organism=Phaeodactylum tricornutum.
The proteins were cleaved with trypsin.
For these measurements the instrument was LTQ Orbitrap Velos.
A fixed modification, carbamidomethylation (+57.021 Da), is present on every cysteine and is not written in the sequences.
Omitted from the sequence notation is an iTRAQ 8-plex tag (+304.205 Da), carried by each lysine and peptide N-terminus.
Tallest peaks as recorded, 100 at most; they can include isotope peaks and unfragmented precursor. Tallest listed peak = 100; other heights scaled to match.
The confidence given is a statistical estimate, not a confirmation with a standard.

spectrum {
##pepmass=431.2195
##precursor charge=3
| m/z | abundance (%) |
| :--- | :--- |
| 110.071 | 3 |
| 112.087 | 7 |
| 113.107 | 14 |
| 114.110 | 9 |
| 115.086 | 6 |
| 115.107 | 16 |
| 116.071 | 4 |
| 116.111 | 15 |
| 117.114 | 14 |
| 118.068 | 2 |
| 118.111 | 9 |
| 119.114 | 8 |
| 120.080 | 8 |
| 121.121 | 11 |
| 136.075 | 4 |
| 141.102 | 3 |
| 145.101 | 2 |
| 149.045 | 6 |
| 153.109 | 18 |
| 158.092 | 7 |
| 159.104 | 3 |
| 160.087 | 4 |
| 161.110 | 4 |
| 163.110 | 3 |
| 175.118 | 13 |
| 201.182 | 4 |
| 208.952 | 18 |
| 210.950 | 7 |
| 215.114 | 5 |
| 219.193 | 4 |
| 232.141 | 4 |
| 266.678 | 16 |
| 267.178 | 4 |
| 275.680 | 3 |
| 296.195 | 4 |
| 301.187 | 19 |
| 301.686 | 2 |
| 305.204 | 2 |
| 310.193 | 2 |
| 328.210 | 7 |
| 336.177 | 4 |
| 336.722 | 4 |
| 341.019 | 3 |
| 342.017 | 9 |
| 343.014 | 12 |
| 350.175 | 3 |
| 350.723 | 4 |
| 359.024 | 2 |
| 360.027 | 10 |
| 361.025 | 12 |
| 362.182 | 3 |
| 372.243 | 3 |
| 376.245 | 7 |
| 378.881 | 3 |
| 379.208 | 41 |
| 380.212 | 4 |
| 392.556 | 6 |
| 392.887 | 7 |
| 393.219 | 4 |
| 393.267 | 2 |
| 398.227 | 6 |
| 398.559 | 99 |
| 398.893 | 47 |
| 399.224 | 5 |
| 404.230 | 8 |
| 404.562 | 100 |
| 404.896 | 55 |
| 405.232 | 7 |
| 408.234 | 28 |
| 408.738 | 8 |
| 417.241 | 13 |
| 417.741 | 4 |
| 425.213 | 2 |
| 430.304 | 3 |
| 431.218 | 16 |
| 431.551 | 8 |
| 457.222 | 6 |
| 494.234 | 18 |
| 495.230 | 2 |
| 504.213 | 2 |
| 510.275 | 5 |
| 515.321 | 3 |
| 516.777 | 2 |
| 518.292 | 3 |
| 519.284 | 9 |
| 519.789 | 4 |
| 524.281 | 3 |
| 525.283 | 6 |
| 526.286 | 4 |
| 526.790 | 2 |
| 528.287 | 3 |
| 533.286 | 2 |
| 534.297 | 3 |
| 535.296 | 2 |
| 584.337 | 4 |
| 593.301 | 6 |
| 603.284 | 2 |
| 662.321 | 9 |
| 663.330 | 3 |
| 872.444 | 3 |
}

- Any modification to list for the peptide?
  Affirmative: phosphorylation on S3.

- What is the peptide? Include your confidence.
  {"ARS[Phospho]VDFGR": "near certain"}

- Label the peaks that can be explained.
  m/z 398.559: prec-H3PO4+++
m/z 398.893: prec-H3PO4+++ isotope
m/z 379.208: y3
m/z 408.234: b5-H3PO4++
m/z 301.187: b3-H3PO4++
m/z 494.234: y4
m/z 431.218: prec+++
m/z 266.678: b2++
m/z 115.107: reporter
m/z 116.111: reporter
m/z 117.114: reporter
m/z 113.107: reporter
m/z 175.118: y1
m/z 121.121: reporter
m/z 662.321: y6-H3PO4
m/z 114.110: reporter
m/z 118.111: reporter
m/z 119.114: reporter
m/z 431.551: prec+++ isotope
m/z 408.738: b5-H3PO4++ isotope
m/z 112.087: imm R-NH3
m/z 158.092: y1-NH3
m/z 376.245: b1
m/z 457.222: b5++
m/z 593.301: y5
m/z 510.275: b7-H3PO4++
m/z 399.224: prec-H3PO4+++ 2nd isotope
m/z 215.114: y2-NH3
m/z 232.141: y2
m/z 267.178: b2++ isotope
m/z 350.723: b4-H3PO4++
m/z 380.212: y3 isotope
m/z 362.182: y3-NH3
m/z 350.175: b3++
m/z 515.321: b2-NH3
m/z 663.330: y6-H3PO4 isotope
m/z 301.686: b3-H3PO4++ isotope
m/z 425.213: prec-H2O+++

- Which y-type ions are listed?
  y1, y2, y3, y4 and y5.

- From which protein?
  Uncharacterized protein (PTTT1_LOCUS2433, A0A8J9S1S4), residues 27 to 34.

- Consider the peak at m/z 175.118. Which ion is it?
  The ion y1 gives the peak at m/z 175.118; it corresponds to the last residue (R), charge 1+.